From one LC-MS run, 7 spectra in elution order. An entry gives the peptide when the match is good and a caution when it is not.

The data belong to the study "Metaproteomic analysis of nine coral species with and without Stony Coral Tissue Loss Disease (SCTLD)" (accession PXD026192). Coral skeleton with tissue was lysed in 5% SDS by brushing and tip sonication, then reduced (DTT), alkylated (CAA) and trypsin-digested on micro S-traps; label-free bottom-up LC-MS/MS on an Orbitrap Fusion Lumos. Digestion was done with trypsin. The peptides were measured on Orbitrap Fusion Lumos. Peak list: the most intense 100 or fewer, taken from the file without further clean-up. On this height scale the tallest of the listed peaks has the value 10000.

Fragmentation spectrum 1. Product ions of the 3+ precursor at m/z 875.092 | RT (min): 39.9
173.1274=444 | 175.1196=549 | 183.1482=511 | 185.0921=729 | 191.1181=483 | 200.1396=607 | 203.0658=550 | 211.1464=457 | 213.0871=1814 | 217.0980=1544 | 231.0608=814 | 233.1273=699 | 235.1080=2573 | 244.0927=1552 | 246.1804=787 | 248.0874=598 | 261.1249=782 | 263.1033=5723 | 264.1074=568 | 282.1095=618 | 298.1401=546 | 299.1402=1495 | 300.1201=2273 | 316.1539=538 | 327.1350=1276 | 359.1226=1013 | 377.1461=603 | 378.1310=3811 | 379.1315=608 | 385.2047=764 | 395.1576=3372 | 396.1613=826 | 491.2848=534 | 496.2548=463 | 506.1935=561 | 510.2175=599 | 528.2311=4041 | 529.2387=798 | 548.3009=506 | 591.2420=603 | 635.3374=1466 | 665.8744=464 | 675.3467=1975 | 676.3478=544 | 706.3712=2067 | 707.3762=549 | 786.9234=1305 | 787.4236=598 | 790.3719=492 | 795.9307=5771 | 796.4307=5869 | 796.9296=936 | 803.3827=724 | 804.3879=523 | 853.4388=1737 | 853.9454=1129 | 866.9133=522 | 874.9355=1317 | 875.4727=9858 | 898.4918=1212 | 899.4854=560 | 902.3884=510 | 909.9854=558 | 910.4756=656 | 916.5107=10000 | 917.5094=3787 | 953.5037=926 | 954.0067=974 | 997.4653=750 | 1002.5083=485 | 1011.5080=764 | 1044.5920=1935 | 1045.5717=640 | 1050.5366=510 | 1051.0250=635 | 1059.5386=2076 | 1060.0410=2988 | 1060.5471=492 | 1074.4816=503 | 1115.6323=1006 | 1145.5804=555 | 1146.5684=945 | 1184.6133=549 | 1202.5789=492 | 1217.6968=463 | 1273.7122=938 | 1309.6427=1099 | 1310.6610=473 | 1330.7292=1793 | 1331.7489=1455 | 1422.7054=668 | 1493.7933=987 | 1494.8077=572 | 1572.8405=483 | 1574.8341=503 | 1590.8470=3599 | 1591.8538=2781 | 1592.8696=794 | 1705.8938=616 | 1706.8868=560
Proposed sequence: GFPGYMYTDLATIYERAGRVEGR picked at isotope +1
Chance of being right: 0.35
Precursor neutral mass: 2622.254 Da (M+1 peak)
Marked peaks: y1 175.12, y14-H2O 2+ 786.92, y14-H2O 2+ iso1 787.42, y14 2+ 795.93, y14 2+ iso1 796.43, y14 2+ iso2 796.93, y15 2+ 853.44, y15 2+ iso1 853.95, y18 2+ 1051.03, y14-H2O 1572.84, y14 1590.85, y14 iso1 1591.85, y14 iso2 1592.87, y15 1705.89, y15 iso1 1706.89

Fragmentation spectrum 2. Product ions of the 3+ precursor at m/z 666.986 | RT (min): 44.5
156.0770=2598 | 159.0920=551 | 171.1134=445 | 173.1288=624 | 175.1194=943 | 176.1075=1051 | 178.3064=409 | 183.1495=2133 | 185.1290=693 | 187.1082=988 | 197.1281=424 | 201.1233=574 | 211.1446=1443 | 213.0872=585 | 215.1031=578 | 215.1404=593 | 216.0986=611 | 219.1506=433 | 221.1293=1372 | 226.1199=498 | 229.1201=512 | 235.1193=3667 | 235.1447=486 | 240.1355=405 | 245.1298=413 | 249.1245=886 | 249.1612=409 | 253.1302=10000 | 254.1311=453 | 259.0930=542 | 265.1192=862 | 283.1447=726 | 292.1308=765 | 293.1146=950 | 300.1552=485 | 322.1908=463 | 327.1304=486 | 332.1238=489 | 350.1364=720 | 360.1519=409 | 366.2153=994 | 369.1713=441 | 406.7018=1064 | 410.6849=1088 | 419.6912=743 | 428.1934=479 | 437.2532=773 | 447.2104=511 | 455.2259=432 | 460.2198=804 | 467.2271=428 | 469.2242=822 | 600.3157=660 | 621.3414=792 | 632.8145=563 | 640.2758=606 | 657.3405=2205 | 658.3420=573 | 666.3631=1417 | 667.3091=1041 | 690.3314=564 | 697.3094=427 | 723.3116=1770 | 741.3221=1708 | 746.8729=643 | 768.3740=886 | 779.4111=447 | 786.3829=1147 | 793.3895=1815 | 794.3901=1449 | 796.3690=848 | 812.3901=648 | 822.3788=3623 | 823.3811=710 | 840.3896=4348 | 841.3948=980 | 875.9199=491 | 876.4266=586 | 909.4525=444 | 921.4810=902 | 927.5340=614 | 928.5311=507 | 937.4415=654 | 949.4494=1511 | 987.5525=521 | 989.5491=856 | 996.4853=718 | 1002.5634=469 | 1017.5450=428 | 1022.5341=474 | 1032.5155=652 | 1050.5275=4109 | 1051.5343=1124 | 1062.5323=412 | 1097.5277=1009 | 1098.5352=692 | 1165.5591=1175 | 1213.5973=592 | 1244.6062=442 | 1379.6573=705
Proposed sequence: no reliable match
Precursor neutral mass: 1997.936 Da

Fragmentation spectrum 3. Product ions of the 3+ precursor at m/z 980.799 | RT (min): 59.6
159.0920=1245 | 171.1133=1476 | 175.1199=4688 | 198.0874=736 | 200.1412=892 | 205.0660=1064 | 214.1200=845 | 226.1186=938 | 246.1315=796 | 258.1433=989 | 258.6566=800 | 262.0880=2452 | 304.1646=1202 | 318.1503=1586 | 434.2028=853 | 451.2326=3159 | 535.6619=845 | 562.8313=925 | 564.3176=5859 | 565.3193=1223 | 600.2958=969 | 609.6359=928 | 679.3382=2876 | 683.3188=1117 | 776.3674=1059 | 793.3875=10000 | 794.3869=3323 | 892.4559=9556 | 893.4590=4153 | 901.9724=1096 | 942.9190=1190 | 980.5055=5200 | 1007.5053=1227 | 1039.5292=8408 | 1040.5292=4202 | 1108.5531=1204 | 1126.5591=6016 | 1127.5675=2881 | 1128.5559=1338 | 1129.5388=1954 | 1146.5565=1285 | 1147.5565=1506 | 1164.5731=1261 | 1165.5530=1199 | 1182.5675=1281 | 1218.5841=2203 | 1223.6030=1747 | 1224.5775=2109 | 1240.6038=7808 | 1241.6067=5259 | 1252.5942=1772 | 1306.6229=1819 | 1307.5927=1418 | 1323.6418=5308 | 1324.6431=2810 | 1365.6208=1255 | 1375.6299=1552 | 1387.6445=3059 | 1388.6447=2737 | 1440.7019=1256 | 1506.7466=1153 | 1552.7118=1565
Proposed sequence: QVHPDTGISSKAMSIM[Oxidation]NSFVNDIFER picked at isotope +1
Chance of being right: 0.40
Not ruled out: QVHPDTGISSKAMSIM[Oxidation]N[Deamidated]SFVNDIFER - 0.25; QVHPDTGISSKAM[Oxidation]SIMNSFVNDIFER picked at isotope +1 - 0.15; Q[Deamidated]VHPDTGISSKAMSIM[Oxidation]NSFVNDIFER - 0.10
Precursor neutral mass: 2939.375 Da (M+1 peak)
Marked peaks for the leading candidate: internal-GI 171.11, y1 175.12, a2 200.14, internal-VN 214.12, y3 2+ 226.12, internal-M[Oxidation]N 262.09, y2 304.16, y3-NH3 434.20, y3 451.23, y4 564.32, y4 iso1 565.32, y5 679.34, y6-NH3 776.37, y6 793.39, y6 iso1 794.39, y7 892.46, y7 iso1 893.46, y8 1039.53, y8 iso1 1040.53, y9-H2O 1108.55, y9 1126.56, y9 iso1 1127.57, y10 1240.60, y10 iso1 1241.61, y11-CH4SO 1323.64, y11-CH4SO iso1 1324.64, y11 1387.64, y11 iso1 1388.64

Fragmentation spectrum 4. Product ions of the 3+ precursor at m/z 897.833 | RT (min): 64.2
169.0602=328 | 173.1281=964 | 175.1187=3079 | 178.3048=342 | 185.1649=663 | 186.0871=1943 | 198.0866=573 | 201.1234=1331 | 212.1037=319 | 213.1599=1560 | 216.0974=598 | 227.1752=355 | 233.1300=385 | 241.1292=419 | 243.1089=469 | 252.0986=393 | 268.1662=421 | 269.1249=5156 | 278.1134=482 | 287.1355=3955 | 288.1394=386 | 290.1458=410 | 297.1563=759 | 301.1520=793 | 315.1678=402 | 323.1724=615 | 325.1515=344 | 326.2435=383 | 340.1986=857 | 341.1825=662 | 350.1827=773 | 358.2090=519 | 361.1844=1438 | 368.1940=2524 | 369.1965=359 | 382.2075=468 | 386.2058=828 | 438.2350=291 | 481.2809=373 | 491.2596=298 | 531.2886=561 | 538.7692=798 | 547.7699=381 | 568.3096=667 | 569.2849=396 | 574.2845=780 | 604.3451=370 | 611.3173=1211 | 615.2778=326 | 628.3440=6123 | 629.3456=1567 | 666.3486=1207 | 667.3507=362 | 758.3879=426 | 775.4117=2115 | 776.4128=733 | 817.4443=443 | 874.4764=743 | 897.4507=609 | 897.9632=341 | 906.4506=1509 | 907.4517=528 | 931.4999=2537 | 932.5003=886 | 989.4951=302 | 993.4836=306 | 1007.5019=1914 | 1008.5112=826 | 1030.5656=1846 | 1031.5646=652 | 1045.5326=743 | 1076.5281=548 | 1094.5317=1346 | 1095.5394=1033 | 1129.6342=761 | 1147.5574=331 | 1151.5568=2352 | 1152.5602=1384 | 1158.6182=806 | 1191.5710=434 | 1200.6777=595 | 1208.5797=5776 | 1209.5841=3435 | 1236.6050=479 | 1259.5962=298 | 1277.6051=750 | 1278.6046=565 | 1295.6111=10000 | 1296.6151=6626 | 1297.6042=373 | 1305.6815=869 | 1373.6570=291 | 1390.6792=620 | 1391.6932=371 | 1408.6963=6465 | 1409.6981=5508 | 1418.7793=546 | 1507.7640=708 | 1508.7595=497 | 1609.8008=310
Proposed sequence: VVIPPGSILDPTETAAVVGGNVLTSQR picked at isotope +1
Chance of being right: 0.90
Bond coverage: 9 of 26 | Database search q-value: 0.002 | Precursor neutral mass: 2690.477 Da (M+1 peak) | Residues whose order the peaks leave open: V1-A15, N21-V22, T24-Q26
Marked peaks: y1 175.12, y4 491.26, y5 604.35, y7 817.44, y8 874.48, y9 931.50, y9 iso1 932.50, y10 1030.57, y10 iso1 1031.56, y11 1129.63, y12 1200.68

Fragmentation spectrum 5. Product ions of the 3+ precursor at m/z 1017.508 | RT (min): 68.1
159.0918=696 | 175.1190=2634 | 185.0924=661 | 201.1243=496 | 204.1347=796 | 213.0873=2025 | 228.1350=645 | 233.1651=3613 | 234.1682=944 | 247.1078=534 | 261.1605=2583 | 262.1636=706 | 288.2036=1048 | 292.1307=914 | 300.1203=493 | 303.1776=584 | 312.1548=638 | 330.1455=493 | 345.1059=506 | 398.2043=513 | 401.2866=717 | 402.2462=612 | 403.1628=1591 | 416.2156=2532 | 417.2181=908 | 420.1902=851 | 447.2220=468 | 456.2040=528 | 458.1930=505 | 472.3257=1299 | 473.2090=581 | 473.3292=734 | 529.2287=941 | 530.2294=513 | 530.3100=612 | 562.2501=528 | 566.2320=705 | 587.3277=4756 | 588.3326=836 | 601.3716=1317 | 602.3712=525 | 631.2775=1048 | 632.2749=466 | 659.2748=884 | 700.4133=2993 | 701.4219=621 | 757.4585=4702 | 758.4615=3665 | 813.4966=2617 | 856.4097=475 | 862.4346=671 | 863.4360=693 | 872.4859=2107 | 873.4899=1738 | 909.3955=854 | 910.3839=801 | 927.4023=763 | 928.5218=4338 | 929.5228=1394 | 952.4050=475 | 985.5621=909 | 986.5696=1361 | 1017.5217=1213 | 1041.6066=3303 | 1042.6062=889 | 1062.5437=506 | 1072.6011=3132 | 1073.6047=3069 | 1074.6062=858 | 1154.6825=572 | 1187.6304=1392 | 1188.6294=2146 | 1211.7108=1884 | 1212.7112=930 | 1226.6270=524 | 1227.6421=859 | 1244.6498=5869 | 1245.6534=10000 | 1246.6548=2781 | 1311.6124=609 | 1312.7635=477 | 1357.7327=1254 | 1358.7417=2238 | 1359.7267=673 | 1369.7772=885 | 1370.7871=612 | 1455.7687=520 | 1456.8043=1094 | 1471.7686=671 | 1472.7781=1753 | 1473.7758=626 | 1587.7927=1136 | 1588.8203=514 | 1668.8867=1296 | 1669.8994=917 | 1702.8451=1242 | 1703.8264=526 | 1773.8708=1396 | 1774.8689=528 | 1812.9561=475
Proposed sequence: ANASMTKQEGFLADDNLGDSLDGVEALIR
Chance of being right: 0.90
Bond coverage: 13 of 28 | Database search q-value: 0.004 | Precursor neutral mass: 3049.502 Da | Termini: one end was not made by the enzyme | Residues whose order the peaks leave open: A1-D15, G23-V24
Marked peaks: y1 175.12, y2 288.20, internal-DDN 345.11, y3 401.29, internal-EGFL 447.22, y4 472.33, y4 iso1 473.33, y5 601.37, y5 iso1 602.37, y7 757.46, y7 iso1 758.46, y8 872.49, y8 iso1 873.49, y9 985.56, y10 1072.60, y10 iso1 1073.60, y10 iso2 1074.61, y11 1187.63, y12-H2O 1226.63, y12 1244.65, y13 1357.73, y14 1471.77

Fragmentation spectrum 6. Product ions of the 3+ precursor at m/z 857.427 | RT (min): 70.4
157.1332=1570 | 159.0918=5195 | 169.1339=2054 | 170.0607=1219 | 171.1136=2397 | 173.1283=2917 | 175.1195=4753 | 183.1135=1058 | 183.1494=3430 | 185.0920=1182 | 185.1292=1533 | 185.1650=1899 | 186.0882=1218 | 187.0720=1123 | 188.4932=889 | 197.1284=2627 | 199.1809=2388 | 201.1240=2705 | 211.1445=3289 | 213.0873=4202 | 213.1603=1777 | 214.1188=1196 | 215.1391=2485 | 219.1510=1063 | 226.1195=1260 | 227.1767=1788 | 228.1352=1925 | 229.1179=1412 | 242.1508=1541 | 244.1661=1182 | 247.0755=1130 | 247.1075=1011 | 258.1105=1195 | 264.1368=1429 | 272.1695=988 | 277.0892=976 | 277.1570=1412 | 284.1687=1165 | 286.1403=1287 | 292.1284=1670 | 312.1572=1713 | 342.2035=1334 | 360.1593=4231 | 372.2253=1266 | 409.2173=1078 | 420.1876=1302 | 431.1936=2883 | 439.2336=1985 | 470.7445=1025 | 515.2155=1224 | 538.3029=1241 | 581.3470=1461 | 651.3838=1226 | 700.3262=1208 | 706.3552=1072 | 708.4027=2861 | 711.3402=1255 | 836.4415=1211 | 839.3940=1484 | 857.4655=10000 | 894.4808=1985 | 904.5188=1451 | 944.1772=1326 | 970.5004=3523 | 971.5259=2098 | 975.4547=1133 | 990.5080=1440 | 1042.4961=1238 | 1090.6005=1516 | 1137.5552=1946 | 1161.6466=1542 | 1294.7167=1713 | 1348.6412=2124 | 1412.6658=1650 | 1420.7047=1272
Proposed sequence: MDLIAIPDFAAGAM[Oxidation]ENWGLVTYR
Chance of being right: 0.90
Bond coverage: 10 of 22 | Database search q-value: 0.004 | Precursor neutral mass: 2569.259 Da | Residues whose order the peaks leave open: M1-D2, I4-A11, G12-M14, E15-N16, T21-Y22
Marked peaks: immonium W 159.09, y1 175.12, b2 247.08, internal-DLI 342.20, b3 360.16, internal-PDFA 431.19, y3 439.23, y4 538.30, y5 651.38, y6 708.40, y7 894.48, y8-H2O 990.51, y9 1137.56, y12 1412.67

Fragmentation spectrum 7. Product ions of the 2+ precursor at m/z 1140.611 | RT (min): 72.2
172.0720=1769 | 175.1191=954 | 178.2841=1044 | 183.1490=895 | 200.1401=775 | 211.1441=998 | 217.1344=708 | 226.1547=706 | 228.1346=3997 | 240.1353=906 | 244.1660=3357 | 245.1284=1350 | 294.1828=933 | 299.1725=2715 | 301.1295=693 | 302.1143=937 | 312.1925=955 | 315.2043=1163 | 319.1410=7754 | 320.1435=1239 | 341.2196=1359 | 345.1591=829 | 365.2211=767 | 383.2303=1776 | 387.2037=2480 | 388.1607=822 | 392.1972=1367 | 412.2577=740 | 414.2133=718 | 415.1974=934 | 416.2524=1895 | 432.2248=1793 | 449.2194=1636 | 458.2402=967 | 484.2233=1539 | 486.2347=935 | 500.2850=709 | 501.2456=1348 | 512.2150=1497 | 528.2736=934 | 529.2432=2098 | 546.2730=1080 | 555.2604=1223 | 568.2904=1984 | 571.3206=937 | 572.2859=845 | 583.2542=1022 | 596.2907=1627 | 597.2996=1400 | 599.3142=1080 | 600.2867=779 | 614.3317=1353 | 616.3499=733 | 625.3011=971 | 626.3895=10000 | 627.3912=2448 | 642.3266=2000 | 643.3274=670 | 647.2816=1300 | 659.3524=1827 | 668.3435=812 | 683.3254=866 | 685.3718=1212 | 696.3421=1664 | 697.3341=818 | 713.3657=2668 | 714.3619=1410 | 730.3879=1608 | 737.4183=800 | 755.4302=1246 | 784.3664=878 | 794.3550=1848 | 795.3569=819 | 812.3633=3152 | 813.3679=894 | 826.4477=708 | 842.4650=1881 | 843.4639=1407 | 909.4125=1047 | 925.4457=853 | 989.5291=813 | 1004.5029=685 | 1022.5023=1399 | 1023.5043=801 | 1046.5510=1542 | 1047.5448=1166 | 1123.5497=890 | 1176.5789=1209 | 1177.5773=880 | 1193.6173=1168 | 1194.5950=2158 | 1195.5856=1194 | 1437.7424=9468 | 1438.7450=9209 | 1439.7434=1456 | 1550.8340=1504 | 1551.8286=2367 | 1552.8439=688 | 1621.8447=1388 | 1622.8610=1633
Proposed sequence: unknown
Precursor neutral mass: 2279.207 Da